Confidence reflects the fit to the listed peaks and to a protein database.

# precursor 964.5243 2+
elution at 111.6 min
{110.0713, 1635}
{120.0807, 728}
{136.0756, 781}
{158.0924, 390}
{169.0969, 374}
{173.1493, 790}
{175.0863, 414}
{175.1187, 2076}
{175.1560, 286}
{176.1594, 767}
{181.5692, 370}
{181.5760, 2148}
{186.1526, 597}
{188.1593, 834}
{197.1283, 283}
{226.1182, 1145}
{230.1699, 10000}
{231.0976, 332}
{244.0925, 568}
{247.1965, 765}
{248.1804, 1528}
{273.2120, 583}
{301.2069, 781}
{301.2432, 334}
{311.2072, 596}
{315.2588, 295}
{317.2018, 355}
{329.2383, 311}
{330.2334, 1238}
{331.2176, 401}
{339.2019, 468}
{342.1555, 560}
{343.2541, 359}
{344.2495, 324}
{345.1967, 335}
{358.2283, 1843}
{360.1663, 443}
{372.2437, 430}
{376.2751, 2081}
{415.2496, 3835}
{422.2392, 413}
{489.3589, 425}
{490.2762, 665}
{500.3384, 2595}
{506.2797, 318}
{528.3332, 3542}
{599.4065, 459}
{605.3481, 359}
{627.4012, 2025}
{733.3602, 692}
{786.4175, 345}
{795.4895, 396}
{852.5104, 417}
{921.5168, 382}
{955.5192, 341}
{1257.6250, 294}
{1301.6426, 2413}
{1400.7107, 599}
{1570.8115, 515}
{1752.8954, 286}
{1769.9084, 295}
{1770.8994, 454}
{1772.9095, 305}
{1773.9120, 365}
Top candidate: [TMT6plex]-QGIVPAGLTENELW[Oxidation]R
Match confidence: 0.75
Measured neutral mass: 1927.034 Da
Identified fragments:
| m/z | ion |
|---|---|
| 175.1187 | y1 |
| 490.2762 | y3 |
| 733.3602 | y5 |
| 1301.6426 | y11 |
| 1400.7107 | y12 |
| 1570.8115 | y14 |
| 358.2283 | b1 |
| 415.2496 | b2 |
| 528.3332 | b3 |
| 627.4012 | b4 |
| 795.4895 | b6 |
| 852.5104 | b7 |
| 158.0924 | y1-NH3 |
| 360.1663 | y2-NH3 |
| 330.2334 | a1 |
| 500.3384 | a3 |
| 599.4065 | a4 |
| 955.5192 | precursor-H2O^2+ |
| 226.1182 | PAG internal |
| 339.2019 | PAGL internal |
| 230.1699 | cleaved tag |

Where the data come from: Organism(s): Mus musculus. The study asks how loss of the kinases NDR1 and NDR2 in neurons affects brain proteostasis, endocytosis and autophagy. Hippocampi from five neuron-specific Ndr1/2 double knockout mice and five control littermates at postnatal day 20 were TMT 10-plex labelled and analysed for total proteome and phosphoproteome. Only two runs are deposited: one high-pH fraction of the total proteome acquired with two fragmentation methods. The proteins had been digested by trypsin. Acquired on Orbitrap Eclipse with HCD.